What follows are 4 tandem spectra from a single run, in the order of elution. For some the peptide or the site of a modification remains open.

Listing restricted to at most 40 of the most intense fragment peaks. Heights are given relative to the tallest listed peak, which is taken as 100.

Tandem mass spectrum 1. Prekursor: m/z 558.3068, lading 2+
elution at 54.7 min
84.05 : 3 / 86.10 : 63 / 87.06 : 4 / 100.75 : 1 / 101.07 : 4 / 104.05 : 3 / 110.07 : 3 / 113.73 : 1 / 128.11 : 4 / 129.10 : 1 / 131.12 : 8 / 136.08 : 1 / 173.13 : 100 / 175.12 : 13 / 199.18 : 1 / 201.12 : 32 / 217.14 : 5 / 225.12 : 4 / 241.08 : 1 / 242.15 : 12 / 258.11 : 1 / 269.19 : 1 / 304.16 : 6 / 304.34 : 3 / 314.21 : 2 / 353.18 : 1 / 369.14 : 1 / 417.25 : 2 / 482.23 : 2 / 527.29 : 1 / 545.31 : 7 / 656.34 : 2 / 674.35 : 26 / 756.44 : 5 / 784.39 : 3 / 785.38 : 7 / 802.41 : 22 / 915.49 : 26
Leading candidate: unknown

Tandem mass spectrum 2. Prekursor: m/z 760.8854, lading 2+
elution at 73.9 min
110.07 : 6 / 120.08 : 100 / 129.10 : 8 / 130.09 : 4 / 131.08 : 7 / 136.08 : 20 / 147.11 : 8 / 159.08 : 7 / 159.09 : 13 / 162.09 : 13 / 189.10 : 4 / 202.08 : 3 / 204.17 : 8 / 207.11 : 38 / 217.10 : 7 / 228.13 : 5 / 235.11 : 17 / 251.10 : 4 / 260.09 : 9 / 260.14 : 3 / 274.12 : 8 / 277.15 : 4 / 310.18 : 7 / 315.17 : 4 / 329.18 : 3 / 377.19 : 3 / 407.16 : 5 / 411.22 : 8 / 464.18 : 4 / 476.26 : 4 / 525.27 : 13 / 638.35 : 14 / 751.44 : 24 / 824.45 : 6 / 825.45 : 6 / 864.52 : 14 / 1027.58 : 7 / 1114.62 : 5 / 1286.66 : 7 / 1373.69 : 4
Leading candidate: FSGDSYIILNTYK
Estimated confidence: near certain, 99%
Alternative assignments: n/a
Mods: none
Theoretical neutral mass: 1519.7559 Da
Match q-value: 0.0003
Labelled peaks:
147.11 y1 +K
310.18 y2 +Y
411.22 y3 +T
525.27 y4 +N
638.35 y5 +L
751.44 y6 +I
864.52 y7 +I
1027.58 y8 +Y
1114.62 y9 +S
1286.66 y11 +GD
1373.69 y12 +S
235.11 b2 +FS
407.16 b4 +GD
129.10 y1-H2O
130.09 y1-NH3
217.10 b2-H2O
274.12 b3-H2O
207.11 a2
228.13 int(LN)
251.10 int(SY)
260.09 int(SGD)
277.15 int(YI)
329.18 int(LNT)
120.08 imm. F
136.08 imm. Y

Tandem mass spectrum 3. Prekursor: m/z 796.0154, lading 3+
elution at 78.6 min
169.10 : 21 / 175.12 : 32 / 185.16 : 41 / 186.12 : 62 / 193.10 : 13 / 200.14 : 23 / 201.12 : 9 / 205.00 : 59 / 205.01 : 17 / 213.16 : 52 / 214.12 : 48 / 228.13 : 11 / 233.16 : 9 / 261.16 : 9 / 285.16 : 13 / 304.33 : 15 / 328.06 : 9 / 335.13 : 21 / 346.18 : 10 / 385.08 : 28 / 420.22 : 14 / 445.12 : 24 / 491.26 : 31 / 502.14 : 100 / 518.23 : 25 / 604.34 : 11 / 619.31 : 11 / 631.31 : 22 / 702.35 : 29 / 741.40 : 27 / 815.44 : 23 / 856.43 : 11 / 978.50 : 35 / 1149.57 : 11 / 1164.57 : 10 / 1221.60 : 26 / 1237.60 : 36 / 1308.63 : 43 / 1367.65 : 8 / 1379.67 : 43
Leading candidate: C(pyrocam)DWGYNIQEPFHDHLAGSTR
Estimated confidence: toss-up, 40%
Alternative assignments: n/a
Labelled peaks:
175.12 y1 +R
420.22 y4 +GST
491.26 y5 +A
604.34 y6 +L
741.40 y7 +H
856.43 y8 +D
1237.60 y11 +PFH
619.31 y11^2
445.12 b3 +C(pyrocam)DW
502.14 b4 +G
335.13 int(GYN)

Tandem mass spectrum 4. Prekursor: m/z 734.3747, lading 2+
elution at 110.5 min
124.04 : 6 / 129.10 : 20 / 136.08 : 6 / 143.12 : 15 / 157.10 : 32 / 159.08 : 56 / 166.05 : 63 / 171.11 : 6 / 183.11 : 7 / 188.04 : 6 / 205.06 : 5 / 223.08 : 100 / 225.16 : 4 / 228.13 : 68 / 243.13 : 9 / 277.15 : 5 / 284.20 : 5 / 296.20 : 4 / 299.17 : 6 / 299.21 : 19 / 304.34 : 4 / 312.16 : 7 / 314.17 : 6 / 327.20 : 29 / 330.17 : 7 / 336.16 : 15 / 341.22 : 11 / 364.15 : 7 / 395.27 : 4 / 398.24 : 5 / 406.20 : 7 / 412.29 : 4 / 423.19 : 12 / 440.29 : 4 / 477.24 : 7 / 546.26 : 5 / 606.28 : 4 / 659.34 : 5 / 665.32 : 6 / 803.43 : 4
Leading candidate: unassigned

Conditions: Cleavage enzyme: trypsin. Source instrument: Q Exactive.